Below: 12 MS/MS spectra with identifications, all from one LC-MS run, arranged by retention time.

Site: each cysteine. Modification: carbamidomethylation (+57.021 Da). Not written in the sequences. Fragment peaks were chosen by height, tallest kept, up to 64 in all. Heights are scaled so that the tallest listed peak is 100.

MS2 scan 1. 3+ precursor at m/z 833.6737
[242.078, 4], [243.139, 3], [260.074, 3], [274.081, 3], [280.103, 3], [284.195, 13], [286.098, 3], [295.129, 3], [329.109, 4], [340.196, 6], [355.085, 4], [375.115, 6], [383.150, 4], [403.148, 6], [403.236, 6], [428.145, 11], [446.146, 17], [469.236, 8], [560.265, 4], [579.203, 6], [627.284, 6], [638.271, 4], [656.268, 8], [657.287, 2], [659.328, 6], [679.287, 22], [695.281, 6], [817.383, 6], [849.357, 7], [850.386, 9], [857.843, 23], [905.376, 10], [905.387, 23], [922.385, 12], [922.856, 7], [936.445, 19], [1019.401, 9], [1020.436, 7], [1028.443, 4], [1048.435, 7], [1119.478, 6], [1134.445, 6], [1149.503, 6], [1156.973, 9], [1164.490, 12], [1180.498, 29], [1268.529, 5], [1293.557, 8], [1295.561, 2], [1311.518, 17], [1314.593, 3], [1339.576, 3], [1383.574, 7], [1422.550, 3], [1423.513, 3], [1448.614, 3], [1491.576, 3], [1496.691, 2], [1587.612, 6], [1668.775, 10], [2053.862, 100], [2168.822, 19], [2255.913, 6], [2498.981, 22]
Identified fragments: 375.12 -> internal DGSD | 428.15 -> b5-H2O | 446.15 -> b5 | 638.27 -> b7-H2O | 679.29 -> y5 | 857.84 -> y13++ | 905.38 -> y7 | 1019.40 -> y8 | 1134.45 -> y9 | 1156.97 -> y19++ | 1422.55 -> y11 | 2053.86 -> y16 | 2255.91 -> y18
Match: ADGSDPLEEYCKDNPETNECR, probability 0.90
Molecular formula: C99H151N29O43S2 | Calculated mass: 2497.9962 Da | Matched intensity: 37% | Cleavages seen: 9 of 20 | Order taken from the database: A1-D2, S4-D5, P6-E8, E9-Y10, C11-K12, P15-E16, T17-R21

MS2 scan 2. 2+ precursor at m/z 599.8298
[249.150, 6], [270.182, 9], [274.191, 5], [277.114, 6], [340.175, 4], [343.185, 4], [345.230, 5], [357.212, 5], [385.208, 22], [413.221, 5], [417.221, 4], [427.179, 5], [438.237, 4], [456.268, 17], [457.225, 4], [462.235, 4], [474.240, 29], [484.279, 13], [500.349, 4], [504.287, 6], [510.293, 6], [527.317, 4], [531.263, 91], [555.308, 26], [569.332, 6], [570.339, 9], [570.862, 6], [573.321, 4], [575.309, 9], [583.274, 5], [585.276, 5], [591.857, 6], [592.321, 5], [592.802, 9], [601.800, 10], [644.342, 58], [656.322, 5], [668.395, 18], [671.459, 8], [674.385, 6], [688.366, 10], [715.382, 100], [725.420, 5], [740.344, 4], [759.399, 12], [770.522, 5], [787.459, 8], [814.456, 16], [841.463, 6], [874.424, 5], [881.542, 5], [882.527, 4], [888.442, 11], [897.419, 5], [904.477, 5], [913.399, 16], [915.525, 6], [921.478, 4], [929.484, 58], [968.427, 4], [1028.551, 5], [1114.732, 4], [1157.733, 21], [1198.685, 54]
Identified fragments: 270.18 -> b3 | 357.21 -> a4 | 385.21 -> b4 | 417.22 -> y3 | 474.24 -> y4 | 484.28 -> b5 | 527.32 -> a6 | 531.26 -> y5 | 555.31 -> b6 | 644.34 -> y6 | 668.40 -> b7 | 715.38 -> y7 | 725.42 -> b8 | 814.46 -> y8 | 929.48 -> y9 | 1028.55 -> y10
Match: GLVDVAIGGNQR, probability 0.99
Molecular formula: C50H87N17O17 | Calculated mass: 1197.6466 Da | Matched intensity: 56% | Cleavages seen: 8 of 11 | Order taken from the database: G1-L2, N10-R12

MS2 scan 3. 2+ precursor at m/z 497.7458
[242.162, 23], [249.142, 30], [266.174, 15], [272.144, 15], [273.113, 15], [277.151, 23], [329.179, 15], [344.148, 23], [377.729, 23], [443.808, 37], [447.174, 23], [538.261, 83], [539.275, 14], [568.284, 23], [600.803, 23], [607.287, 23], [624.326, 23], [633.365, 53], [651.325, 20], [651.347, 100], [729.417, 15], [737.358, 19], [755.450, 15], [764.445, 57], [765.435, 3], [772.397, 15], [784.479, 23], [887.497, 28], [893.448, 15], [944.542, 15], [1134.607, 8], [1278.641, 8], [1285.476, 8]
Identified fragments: 344.15 -> b3 | 538.26 -> y4 | 651.35 -> y5 | 764.45 -> y6
Match: DDILEAYR, probability 0.90
Molecular formula: C43H67N11O16 | Calculated mass: 993.4767 Da | Matched intensity: 32% | Cleavages seen: 3 of 7 | Order taken from the database: E5-R8

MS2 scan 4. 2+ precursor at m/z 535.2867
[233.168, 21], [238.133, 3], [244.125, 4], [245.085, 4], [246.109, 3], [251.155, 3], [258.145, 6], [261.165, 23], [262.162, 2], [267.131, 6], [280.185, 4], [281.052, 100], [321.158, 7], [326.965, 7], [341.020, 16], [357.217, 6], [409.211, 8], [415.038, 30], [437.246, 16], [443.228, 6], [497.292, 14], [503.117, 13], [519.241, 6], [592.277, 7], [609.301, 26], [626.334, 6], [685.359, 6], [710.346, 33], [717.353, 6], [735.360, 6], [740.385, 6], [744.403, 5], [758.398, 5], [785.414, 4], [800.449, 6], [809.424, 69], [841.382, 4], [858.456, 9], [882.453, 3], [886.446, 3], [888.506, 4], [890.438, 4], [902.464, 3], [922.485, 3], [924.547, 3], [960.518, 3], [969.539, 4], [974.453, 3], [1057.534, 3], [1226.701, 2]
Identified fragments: 233.17 -> a2 | 258.15 -> internal VTG | 261.17 -> b2 | 321.16 -> y2-NH3 | 437.25 -> y3 | 592.28 -> y5-NH3 | 609.30 -> y5 | 710.35 -> y6 | 809.42 -> y7 | 922.49 -> y8
Match: FLVTGDVYR, probability 0.99
Molecular formula: C50H76N12O14 | Calculated mass: 1068.5604 Da | Matched intensity: 39% | Cleavages seen: 5 of 8 | Order taken from the database: G5-D6, V7-R9

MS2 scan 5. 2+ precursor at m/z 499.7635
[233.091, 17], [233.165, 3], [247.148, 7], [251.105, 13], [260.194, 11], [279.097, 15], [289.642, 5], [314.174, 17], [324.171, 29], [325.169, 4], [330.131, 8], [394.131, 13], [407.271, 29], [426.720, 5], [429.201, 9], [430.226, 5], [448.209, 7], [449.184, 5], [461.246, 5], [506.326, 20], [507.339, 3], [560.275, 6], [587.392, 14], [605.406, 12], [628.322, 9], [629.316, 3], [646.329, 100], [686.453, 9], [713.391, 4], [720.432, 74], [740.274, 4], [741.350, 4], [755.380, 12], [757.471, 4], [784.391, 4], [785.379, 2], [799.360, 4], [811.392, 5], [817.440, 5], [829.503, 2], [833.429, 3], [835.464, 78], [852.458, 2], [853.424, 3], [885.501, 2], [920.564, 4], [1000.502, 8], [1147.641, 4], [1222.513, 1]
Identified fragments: 251.11 -> a2 | 260.19 -> y2 | 279.10 -> b2 | 314.17 -> internal DVV | 330.13 -> internal DDV | 394.13 -> b3 | 407.27 -> y3 | 429.20 -> internal DDVV | 506.33 -> y4 | 605.41 -> y5 | 720.43 -> y6 | 817.44 -> y7-H2O | 835.46 -> y7
Match: YDDVVFLK, probability 0.99
Molecular formula: C48H71N9O14 | Calculated mass: 997.5120 Da | Matched intensity: 49% | Cleavages seen: 6 of 7 | Order taken from the database: L7-K8

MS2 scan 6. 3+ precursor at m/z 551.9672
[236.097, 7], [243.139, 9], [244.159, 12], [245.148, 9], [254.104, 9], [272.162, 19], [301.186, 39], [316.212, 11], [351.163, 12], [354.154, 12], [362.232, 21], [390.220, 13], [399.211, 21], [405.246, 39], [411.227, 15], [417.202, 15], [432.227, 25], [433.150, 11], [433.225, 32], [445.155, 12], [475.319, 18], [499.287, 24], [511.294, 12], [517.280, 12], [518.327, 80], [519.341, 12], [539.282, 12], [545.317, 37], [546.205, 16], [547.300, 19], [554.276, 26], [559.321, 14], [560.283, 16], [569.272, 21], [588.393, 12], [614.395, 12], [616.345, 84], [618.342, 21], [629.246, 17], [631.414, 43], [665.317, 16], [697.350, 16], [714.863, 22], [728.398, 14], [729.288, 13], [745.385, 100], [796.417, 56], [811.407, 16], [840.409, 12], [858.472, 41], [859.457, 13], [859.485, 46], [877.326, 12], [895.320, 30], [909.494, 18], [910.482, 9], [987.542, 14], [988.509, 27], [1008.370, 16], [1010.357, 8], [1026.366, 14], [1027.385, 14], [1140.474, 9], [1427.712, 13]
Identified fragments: 301.19 -> y3 | 432.23 -> y4 | 499.29 -> b5 | 545.32 -> y5 | 616.35 -> y6 | 697.35 -> b14-NH3++ | 745.39 -> y7 | 796.42 -> b8 | 858.47 -> y8 | 909.49 -> b9
Match: VKPSSPAELEALMGPK, probability 0.90
Molecular formula: C73H124N18O23S | Calculated mass: 1652.8807 Da | Matched intensity: 32% | Cleavages seen: 7 of 15 | Order taken from the database: V1-S5, P6-E8, G14-K16

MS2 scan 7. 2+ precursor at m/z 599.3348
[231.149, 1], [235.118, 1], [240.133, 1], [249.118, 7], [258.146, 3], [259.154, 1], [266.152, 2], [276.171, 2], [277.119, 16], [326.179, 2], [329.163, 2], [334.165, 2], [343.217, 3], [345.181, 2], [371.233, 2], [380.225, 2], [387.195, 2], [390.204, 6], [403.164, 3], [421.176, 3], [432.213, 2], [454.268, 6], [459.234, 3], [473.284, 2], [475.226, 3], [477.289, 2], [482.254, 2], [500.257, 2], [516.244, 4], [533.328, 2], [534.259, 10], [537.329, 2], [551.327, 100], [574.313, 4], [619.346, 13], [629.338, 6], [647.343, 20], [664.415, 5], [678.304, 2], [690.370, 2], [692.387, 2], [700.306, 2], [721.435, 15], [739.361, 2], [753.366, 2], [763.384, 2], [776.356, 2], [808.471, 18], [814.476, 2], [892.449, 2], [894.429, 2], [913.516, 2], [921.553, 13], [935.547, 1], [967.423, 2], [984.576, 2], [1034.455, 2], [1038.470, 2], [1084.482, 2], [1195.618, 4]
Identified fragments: 276.17 -> y2 | 277.12 -> b2 | 390.20 -> b3 | 500.26 -> b4-H2O | 808.47 -> y6 | 921.55 -> y7
Match: FEIQLYKTR, probability 0.85
Molecular formula: C56H88N14O15 | Calculated mass: 1196.6554 Da | Matched intensity: 17% | Cleavages seen: 3 of 8 | Order taken from the database: F1-E2, Q4-K7, T8-R9

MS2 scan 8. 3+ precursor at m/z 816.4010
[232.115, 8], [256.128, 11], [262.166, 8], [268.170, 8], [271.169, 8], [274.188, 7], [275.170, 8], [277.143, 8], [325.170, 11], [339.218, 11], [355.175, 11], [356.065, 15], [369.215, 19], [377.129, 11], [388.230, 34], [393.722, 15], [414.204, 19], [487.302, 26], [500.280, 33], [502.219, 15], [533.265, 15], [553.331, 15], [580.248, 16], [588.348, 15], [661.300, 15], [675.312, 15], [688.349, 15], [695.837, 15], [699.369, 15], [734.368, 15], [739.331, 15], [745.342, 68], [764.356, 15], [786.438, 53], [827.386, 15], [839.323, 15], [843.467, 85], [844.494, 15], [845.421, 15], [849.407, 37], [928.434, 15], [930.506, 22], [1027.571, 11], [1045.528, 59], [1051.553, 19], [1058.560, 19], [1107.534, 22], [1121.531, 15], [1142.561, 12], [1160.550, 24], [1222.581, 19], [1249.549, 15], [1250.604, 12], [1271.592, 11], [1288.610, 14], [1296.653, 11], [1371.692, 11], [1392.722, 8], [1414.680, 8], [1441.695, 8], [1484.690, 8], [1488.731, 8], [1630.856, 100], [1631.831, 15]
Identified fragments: 256.13 -> internal GPT | 274.19 -> y2 | 388.23 -> y3 | 393.72 -> y7++ | 487.30 -> y4 | 588.35 -> y5 | 745.34 -> b8 | 786.44 -> y7 | 843.47 -> y8 | 930.51 -> y9 | 1045.53 -> y10 | 1142.56 -> y11-H2O | 1160.55 -> y11 | 1271.59 -> y12-NH3 | 1288.61 -> y12
Match: GTSDVEGVVTLTQDDSGPTTVNVR, probability 0.90
Molecular formula: C100H167N29O42 | Calculated mass: 2446.1823 Da | Matched intensity: 37% | Cleavages seen: 11 of 23 | Order taken from the database: G1-V8, V9-T12, P18-T19, V23-R24

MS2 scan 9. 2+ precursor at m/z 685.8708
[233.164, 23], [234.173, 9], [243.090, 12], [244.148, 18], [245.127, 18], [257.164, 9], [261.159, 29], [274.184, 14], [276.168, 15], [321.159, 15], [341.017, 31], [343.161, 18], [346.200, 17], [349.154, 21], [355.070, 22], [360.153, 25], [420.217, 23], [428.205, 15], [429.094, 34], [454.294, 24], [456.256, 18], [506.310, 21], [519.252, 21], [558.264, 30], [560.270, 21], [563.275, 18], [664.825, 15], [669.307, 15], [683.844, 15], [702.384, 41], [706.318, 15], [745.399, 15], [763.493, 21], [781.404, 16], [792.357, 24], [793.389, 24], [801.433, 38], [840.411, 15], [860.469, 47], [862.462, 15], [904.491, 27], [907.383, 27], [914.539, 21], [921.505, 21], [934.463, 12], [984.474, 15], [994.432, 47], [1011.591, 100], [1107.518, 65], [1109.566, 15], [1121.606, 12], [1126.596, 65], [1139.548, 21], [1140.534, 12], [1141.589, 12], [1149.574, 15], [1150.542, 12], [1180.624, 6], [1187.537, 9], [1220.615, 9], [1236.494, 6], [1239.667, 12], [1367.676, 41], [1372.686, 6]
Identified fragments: 245.13 -> b2 | 346.20 -> y3 | 360.15 -> b3 | 702.38 -> y6 | 801.43 -> y7 | 914.54 -> y8 | 1011.59 -> y9 | 1109.57 -> y10-NH3 | 1126.60 -> y10 | 1239.67 -> y11
Match: MIDPIVNELAQK, probability 0.90
Molecular formula: C60H103N15O19S | Calculated mass: 1369.7275 Da | Matched intensity: 25% | Cleavages seen: 7 of 11 | Order taken from the database: N7-L9, A10-K12

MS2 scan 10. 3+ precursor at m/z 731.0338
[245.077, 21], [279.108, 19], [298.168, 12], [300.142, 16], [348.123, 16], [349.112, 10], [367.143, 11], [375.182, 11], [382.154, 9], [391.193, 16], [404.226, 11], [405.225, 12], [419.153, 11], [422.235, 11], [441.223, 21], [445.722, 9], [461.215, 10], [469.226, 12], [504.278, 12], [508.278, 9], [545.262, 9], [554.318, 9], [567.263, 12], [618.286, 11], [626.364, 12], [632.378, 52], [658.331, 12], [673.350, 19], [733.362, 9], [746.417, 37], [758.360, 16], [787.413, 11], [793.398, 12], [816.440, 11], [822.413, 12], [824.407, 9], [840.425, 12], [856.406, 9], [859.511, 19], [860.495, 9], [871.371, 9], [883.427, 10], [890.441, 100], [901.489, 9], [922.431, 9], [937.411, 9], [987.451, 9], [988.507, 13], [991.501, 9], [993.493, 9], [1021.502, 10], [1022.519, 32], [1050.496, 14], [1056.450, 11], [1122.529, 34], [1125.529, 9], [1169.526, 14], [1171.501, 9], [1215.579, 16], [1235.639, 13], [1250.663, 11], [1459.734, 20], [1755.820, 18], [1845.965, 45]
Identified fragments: 245.08 -> b2 | 422.24 -> y3 | 632.38 -> y5 | 746.42 -> y6 | 859.51 -> y7 | 871.37 -> b8 | 1056.45 -> b10 | 1169.53 -> b11 | 1845.97 -> y16
Match: DETPFSHGQGLYINPIQFK, probability 0.99
Molecular formula: C101H147N25O30 | Calculated mass: 2190.0746 Da | Matched intensity: 22% | Cleavages seen: 9 of 18 | Order taken from the database: D1-E2, P4-G8, Q9-G10, P15-I16, Q17-K19

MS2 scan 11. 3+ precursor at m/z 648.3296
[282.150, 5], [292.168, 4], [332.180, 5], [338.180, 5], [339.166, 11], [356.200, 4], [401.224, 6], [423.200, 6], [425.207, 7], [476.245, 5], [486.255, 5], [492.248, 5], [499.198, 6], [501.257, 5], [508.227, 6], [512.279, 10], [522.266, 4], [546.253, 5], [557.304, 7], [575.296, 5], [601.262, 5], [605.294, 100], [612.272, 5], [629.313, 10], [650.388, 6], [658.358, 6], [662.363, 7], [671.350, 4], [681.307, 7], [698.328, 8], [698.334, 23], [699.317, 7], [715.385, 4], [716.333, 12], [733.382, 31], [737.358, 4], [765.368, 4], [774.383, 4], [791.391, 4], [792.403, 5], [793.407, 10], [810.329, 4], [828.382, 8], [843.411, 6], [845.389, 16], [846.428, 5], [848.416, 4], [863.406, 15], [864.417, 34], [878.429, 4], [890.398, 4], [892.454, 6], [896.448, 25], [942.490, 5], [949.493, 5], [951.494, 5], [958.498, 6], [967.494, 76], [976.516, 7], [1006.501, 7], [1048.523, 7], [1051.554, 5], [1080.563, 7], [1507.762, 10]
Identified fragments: 338.18 -> b3-H2O | 339.17 -> b3-NH3 | 499.20 -> b4-NH3 | 605.29 -> y6 | 612.27 -> b5-NH3 | 629.31 -> b5 | 698.33 -> b6-H2O | 699.32 -> b6-NH3 | 715.39 -> y7-H2O | 716.33 -> b6 | 733.38 -> y7 | 845.39 -> b7-H2O | 863.41 -> b7 | 878.43 -> y8-H2O | 896.45 -> y8 | 949.49 -> y9-H2O | 958.50 -> b8-H2O | 967.49 -> y9 | 1080.56 -> y10
Match: QVQCISFIAYKPPSFTG, probability 0.90
Molecular formula: C90H135N21O25S | Calculated mass: 1941.9659 Da | Matched intensity: 54% | Cleavages seen: 7 of 16 | Order taken from the database: Q1-I5, P12-G17

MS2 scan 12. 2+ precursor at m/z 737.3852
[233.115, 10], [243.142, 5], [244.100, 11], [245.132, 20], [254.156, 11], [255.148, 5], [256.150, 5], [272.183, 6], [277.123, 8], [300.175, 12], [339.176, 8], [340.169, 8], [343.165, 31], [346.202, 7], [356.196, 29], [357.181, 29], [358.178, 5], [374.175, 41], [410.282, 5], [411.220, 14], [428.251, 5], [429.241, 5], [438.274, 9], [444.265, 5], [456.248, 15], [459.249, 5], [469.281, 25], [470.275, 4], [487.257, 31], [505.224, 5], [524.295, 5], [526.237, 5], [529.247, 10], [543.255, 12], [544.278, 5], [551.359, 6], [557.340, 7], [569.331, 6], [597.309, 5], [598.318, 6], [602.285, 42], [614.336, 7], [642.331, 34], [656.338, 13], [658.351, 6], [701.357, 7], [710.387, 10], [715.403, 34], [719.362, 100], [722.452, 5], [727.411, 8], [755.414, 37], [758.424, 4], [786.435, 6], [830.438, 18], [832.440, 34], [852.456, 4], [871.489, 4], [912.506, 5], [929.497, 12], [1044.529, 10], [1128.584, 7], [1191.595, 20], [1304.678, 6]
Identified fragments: 233.12 -> y2 | 343.17 -> b3 | 346.20 -> y3 | 357.18 -> internal NEI | 374.18 -> internal PFE | 428.25 -> a4 | 456.25 -> b4 | 487.26 -> internal LPFE | 602.29 -> internal PFELD | 614.34 -> a5 | 642.33 -> b5 | 701.36 -> y6-H2O | 719.36 -> y6 | 755.41 -> b6 | 832.44 -> y7 | 852.46 -> b7 | 1128.58 -> b9
Match: VNEIWLPFELDV, probability 0.99
Molecular formula: C71H104N14O20 | Calculated mass: 1472.7551 Da | Matched intensity: 50% | Cleavages seen: 7 of 11 | Order taken from the database: V1-E3, F8-E9, D11-V12

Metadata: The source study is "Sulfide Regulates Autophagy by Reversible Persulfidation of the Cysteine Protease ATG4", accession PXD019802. organism=Arabidopsis thaliana. The study asks whether hydrogen sulfide controls autophagy in Arabidopsis through persulfidation of the cysteine protease ATG4. For proteomics, leaves of soil-grown wild-type plants sprayed with water or abscisic acid (ABA) for 0, 3 and 6 h were enriched for persulfidated proteins. Three biological replicates were analysed by DDA and SWATH-MS. Conditions of this sample: genotype: wild type; material: leaf; treatment: abscisic acid; time: 3 h; medium: soil; extract: persulfidated proteins (tag-switch, streptavidin enrichment). Digested with trypsin. Mass spectrometer: TripleTOF 5600.